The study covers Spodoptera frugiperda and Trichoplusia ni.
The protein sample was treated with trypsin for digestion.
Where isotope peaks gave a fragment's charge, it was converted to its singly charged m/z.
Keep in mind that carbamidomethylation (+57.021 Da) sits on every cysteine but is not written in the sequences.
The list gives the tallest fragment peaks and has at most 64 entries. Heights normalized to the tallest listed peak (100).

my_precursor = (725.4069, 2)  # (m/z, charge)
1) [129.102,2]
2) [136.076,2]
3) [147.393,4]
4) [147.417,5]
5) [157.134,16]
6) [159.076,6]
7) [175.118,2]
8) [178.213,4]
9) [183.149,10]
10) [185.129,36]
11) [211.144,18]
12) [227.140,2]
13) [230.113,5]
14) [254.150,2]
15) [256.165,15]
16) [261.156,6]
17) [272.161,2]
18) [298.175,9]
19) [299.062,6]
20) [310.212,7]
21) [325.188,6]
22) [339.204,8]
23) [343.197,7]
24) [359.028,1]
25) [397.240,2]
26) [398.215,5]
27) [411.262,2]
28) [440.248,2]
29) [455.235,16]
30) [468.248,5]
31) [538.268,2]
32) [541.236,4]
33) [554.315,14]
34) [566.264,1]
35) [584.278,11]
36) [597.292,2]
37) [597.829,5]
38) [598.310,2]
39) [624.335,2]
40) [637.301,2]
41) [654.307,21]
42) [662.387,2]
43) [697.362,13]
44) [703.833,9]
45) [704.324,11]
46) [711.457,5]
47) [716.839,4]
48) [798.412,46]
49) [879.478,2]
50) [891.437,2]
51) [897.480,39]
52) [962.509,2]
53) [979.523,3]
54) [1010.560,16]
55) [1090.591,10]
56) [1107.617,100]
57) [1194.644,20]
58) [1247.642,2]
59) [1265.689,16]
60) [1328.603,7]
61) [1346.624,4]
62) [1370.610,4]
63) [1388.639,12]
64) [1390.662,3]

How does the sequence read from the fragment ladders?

The neutral mass is 1448.799 Da for the 2+ precursor at m/z 725.4069.

y series read C-terminus first; origin at water plus a proton (19.018):
y2 261.156: +242.138 = possibly E + L/I, or K + N
y3 398.215: +137.059 = H
y4 455.235: +57.020 = G
y5 584.278: +129.043 = E
y6 697.362: +113.084 = L/I
y7 798.412: +101.050 = T
y8 897.480: +99.068 = V
y9 1010.560: +113.080 = L/I
y10 1107.617: +97.057 = P
y11 1194.644: +87.027 = S
y12 1265.689: +71.045 = A
MH+ - last y ion: 184.12 = possibly A + L/I

b series (read from the N-terminus; start 1.007, a proton):
b2 185.129: +184.122 = possibly A + L/I
b3 256.165: +71.036 = A
b4 343.197: +87.032 = S
b5 440.248: +97.051 = P

These singly charged ions give only part of the sequence: <gap 184.122>ASPLVTLEGH<gap 242.138>. Any L could be I.

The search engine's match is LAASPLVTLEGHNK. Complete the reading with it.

The gap of 184.122 is LA, calculated 184.121.
The gap of 242.138 is NK, calculated 242.138.
Whole peptide: calculated 1448.799 Da, measured 1448.799.

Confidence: 99%
Assignments:
y1-H2O: 129.102
a2: 157.134
internal-AS: 159.076
internal-PL-CO: 183.149
b2: 185.129
internal-PL: 211.144
internal-AAS: 230.113
b3: 256.165
y2: 261.156
internal-SPL: 298.175
internal-PLV: 310.212
b4-H2O: 325.188
b4: 343.197
y3: 398.215
internal-PLVT: 411.262
b5: 440.248
y4: 455.235
y10^2: 554.315
y5-H2O: 566.264
y5: 584.278
y11^2: 597.829
y12-H2O^2: 624.335
y6: 697.362
y7: 798.412
y8-H2O: 879.478
y8: 897.480
y9: 1010.560
y10-NH3: 1090.591
y10: 1107.617
y11: 1194.644
y12: 1265.689